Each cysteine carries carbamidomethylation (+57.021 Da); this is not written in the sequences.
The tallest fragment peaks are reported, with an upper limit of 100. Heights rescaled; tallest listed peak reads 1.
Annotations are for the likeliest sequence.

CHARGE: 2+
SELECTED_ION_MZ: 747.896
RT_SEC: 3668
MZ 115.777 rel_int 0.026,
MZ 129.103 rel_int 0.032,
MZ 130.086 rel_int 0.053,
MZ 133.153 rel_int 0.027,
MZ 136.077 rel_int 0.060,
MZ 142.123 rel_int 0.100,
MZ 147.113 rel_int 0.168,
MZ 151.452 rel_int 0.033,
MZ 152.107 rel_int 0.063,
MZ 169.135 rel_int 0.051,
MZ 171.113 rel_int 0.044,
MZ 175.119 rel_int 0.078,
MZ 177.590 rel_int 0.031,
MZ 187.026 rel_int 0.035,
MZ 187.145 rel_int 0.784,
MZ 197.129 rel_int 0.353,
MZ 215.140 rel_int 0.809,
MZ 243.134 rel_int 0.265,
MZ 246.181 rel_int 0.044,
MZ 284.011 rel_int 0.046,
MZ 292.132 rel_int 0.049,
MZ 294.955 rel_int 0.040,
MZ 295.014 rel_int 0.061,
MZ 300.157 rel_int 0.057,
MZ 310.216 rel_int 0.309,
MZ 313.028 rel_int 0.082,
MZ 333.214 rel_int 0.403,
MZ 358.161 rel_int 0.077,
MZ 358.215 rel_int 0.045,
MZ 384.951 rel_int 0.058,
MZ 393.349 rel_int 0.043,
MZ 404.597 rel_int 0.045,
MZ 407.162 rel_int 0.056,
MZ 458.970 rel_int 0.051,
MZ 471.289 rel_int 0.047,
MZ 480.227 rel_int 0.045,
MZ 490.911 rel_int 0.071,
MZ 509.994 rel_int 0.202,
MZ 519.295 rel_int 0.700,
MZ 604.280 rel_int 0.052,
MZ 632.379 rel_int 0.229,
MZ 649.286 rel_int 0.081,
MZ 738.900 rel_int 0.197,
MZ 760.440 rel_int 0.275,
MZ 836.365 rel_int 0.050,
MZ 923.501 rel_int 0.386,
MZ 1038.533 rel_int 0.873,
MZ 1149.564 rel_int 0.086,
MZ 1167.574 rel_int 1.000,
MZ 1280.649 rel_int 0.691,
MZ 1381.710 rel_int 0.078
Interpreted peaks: 147.11 y1; 246.18 y2; 333.21 y3; 519.30 y4; 632.38 y5; 760.44 y6; 923.50 y7; 1038.53 y8; 1167.57 y9; 1280.65 y10; 1381.71 y11; 215.14 b2; 129.10 y1-H2O; 130.09 y1-NH3; 1149.56 y9-H2O; 197.13 b2-H2O; 310.22 b3-H2O; 187.15 a2; 738.90 parent-H2O^2; 243.13 int LE; 292.13 int YQ; 358.16 int LED; 136.08 imm. Y
Sequences that fit:
1. LTLEDYQIWSVK: 0.99
Modifications: none
Chemical formula: C70H107N15O21
Theoretical neutral mass: 1493.7766 Da
Share of listed intensity explained: 83%
Source protein: Ubiquitin carboxyl-terminal hydrolase 32 (USP32, Q8NFA0)
Location: 334-345
Protein's organism: Homo sapiens
Precursor neutral mass: 1493.777 Da
Order taken from the database: none

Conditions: Material from Homo sapiens was analysed. Peptides were fragmented with HCD.